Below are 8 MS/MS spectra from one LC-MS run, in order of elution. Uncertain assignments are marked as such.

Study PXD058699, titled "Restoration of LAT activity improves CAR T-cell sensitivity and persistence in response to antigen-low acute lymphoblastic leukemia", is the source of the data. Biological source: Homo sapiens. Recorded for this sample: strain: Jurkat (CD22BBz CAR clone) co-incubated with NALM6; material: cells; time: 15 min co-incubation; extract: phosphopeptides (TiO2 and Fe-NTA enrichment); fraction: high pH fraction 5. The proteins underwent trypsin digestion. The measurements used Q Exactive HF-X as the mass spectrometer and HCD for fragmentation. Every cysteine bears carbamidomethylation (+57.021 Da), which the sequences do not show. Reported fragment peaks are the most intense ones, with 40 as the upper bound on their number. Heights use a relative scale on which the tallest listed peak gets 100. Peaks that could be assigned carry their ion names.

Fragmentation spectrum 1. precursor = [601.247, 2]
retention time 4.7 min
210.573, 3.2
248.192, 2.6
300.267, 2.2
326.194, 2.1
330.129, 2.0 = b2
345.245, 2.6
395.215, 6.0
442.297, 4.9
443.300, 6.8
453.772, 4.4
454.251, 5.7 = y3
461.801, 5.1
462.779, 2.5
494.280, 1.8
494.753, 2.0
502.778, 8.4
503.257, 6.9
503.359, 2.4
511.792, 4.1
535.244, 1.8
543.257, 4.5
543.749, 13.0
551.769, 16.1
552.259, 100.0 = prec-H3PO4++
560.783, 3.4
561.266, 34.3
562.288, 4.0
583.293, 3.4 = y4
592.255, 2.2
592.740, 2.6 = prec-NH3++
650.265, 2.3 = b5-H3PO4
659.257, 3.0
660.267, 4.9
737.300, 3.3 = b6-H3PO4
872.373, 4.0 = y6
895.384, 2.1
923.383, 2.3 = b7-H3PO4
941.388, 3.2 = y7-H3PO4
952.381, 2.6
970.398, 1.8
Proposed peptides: {"R[Label:13C(6)]S[Phospho]CEESWR[Label:13C(6)]": "95%"}
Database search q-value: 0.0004

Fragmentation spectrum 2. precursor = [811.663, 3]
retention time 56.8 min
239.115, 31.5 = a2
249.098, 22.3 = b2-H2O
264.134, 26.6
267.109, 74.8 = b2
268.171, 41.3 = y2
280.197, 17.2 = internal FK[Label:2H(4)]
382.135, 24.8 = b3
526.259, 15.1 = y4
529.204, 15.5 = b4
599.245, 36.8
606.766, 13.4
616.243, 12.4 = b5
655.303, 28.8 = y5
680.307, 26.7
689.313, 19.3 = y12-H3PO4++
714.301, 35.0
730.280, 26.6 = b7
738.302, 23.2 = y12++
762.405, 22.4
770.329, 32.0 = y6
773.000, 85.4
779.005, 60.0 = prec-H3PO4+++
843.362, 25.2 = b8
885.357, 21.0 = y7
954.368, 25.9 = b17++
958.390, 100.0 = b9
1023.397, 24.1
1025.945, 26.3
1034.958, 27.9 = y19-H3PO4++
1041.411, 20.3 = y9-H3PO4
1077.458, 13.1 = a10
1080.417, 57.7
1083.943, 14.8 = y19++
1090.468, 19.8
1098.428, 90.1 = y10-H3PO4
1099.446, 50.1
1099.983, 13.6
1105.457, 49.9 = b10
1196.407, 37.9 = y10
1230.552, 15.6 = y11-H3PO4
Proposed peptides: {"HEDFSGGIDFK[Label:2H(4)]GSS[Phospho]DDEEESR[Label:13C(6)]": "80%", "HEDFSGGIDFK[Label:2H(4)]GS[Phospho]SDDEEESR[Label:13C(6)]": "20%"}

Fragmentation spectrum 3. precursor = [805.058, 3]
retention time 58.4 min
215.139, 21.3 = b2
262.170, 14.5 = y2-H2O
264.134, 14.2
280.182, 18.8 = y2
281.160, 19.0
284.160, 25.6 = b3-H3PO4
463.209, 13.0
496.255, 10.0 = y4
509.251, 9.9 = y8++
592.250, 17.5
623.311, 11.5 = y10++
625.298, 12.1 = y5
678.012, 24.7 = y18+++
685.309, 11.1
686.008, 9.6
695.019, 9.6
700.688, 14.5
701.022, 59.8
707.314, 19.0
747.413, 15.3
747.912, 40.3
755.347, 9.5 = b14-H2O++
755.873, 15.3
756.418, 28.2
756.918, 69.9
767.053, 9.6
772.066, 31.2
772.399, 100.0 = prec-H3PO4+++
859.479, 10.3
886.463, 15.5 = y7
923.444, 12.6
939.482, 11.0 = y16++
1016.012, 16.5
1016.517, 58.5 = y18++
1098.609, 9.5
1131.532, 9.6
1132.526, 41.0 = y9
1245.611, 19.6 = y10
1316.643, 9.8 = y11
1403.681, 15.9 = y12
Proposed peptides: {"TLS[Phospho]PGK[Label:2H(4)]ENVSALDMEK[Label:2H(4)]ESEEK[Label:2H(4)]": "98%"}
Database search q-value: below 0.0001

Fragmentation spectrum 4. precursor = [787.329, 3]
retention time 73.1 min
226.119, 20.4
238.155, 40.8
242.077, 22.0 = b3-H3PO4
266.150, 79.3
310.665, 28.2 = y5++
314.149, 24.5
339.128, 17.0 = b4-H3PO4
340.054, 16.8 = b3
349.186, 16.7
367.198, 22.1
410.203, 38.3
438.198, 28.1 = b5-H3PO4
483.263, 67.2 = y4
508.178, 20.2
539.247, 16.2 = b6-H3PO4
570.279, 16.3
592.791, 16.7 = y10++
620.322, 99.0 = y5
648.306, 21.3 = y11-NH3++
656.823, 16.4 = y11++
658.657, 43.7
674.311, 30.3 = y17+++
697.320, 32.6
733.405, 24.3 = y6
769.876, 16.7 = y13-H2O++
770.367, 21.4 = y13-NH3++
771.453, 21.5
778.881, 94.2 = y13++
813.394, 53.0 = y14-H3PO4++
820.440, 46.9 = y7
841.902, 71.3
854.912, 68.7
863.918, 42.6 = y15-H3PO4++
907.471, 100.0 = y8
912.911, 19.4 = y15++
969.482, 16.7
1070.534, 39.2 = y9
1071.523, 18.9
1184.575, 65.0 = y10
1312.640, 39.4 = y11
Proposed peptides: {"GDS[Phospho]PVTS[Phospho]PFQNYSSIHSQSR[Label:13C(6)]": "99%"}
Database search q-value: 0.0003

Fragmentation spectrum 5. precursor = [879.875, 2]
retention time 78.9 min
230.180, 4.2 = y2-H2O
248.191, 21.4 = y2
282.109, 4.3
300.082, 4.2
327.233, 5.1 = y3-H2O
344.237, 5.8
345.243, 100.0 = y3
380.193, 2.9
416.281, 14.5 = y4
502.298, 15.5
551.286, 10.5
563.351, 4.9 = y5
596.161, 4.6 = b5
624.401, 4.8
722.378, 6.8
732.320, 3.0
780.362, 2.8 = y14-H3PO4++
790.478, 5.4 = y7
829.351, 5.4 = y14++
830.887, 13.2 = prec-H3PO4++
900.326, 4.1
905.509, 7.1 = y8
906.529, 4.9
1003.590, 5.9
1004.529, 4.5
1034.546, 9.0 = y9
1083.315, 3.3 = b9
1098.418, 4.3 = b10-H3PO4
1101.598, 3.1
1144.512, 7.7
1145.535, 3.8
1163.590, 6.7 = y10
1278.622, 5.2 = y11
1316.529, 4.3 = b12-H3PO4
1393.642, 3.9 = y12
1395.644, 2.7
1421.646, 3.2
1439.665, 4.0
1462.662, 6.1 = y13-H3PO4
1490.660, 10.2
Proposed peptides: {"TPS[Phospho]DDEEDNLFAPPK[Label:2H(4)]": "95%"}

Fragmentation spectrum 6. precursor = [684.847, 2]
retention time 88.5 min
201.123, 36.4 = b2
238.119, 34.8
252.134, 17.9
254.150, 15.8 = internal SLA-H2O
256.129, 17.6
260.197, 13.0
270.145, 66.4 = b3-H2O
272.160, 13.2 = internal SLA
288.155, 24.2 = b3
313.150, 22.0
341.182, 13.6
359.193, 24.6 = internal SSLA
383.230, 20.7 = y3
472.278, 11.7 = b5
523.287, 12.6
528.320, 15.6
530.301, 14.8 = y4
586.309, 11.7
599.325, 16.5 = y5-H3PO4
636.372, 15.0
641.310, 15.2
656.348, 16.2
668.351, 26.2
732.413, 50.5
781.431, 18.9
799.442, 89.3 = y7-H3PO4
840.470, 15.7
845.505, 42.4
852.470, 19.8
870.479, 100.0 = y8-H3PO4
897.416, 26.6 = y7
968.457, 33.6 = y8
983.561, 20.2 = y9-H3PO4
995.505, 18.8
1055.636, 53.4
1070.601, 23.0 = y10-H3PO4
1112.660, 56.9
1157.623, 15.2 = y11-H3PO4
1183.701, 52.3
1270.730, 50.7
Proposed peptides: {"LSSLALSS[Phospho]FTTR[Label:13C(6)]": "75%", "LSSLALS[Phospho]SFTTR[Label:13C(6)]": "15%"}

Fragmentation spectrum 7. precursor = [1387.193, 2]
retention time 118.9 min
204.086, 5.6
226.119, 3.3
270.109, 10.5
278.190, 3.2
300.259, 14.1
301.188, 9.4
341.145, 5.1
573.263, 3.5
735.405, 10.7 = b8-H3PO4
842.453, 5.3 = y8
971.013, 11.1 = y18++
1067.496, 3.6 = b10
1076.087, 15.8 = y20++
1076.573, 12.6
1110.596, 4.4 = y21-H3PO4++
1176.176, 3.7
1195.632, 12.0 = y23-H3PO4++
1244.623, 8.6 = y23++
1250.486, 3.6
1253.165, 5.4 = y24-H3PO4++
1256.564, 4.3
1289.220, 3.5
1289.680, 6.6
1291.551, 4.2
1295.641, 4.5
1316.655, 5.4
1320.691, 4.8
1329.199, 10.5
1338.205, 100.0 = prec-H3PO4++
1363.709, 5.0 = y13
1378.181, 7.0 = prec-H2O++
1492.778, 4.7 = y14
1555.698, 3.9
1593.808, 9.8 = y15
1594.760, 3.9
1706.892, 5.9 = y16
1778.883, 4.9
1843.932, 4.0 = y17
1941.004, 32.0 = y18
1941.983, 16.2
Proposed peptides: {"IGDGLS[Phospho]PLPHLTESSSFLSTVTSVSR[Label:13C(6)]": "90%"}
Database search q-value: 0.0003

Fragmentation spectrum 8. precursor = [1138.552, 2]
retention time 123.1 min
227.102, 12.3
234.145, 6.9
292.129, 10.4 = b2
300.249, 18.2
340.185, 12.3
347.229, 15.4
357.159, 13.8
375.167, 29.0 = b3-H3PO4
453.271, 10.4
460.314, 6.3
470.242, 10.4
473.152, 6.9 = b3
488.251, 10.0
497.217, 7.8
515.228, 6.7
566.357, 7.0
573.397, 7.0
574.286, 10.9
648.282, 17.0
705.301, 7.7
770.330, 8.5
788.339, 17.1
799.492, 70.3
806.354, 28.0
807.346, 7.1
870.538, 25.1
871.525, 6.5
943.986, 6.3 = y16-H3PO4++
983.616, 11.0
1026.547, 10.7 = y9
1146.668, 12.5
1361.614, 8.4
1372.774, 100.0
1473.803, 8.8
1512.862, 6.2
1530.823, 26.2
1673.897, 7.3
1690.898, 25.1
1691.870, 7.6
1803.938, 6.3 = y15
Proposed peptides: {"QYT[Phospho]FPANR[Label:13C(6)]WLDK[Label:2H(4)]NQADGR[Label:13C(6)]": "25%", "GYAAGAQPRPSANRENFSPER selected as M+1": "15%"}